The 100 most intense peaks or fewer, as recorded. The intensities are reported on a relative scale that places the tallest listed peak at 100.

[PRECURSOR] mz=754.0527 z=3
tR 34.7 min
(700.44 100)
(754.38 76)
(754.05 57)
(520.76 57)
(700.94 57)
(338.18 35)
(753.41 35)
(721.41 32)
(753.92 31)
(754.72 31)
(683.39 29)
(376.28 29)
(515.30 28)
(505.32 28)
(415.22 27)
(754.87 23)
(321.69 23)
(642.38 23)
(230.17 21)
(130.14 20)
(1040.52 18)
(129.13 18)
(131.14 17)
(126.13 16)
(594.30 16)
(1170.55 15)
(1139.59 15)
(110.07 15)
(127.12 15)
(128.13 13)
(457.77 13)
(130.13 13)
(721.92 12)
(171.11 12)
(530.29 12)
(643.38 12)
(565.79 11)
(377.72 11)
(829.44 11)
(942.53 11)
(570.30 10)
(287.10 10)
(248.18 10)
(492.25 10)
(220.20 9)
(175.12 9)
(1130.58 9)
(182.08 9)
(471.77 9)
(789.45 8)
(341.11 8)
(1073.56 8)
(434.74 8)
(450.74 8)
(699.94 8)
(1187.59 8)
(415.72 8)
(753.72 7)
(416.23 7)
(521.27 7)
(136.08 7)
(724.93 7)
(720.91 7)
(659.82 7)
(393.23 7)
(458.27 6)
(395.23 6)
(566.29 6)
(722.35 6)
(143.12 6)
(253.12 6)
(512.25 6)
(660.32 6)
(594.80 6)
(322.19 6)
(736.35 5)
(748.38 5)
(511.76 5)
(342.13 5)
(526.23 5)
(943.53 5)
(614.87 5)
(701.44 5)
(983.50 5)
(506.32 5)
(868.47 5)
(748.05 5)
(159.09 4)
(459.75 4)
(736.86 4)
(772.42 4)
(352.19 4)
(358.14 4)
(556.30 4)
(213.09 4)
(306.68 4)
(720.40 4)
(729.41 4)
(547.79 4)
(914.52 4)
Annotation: y1 376.28 | y2 505.32 | y3 642.38 | y3 2+ 321.69 | y4 789.45 | y4 2+ 395.23 | y5 2+ 459.75 | y8 1187.59 | y8 2+ 594.30 | y9 2+ 659.82 | b1 393.23 | b2 530.29 | b4 772.42 | b5 829.44 | b5 2+ 415.22 | b6 942.53 | b6 2+ 471.77 | b7 1073.56 | b8 1130.58 | b11 2+ 736.35 | y5-H2O 2+ 450.74 | y8-NH3 1170.55 | a6 914.52 | parent-H2O 3+ 748.05 | parent 3+ 754.05 | internal PDE 342.13 | imm(H) 110.07 | imm(Y) 136.08 | cleaved tag 230.17 | tag reporter 126.13 | tag reporter 127.12 | tag reporter 128.13 | tag reporter 129.13 | tag reporter 130.13 | tag reporter 130.14 | tag reporter 131.14 | y3 2+ isotope 322.19 | b5 2+ isotope 415.72 | y2 isotope 506.32 | y8 2+ isotope 594.80 | y3 isotope 643.38 | y9 2+ isotope 660.32 | b11 2+ isotope 736.86 | parent-H2O 3+ isotope 748.38 | b6 isotope 943.53
Call: [+229.1629]-YHIEGIMGPDEFHEK[+229.1629]
Reliability: 0.99
Modified residues: a TMT 6/10/11-plex tag on the N-terminus and a TMT 6/10/11-plex tag on K15
Elemental formula: C97[13C]8H156N22[15N]2O29S
Calculated mass: 2259.1400 Da
Share of listed intensity explained: 39%
Bonds covered: 12 of 14
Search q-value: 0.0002
From protein: Beta-phosphoglucomutase (DQK91_13155, A0A6P1ZF19)
Residues: 742-756
Protein's organism: Oceanidesulfovibrio marinus
Measured neutral mass: 2259.136 Da
Residues the ladder does not order: I3-E4, P9-D10

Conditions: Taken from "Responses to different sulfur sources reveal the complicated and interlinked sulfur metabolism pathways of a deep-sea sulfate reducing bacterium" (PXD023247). The sample material stems from Oceanidesulfovibrio marinus. Sample details: run type: fraction series; strain: CS1; material: cells. Digestion protease: trypsin. MS/MS on Q Exactive Plus, fragmentation by HCD.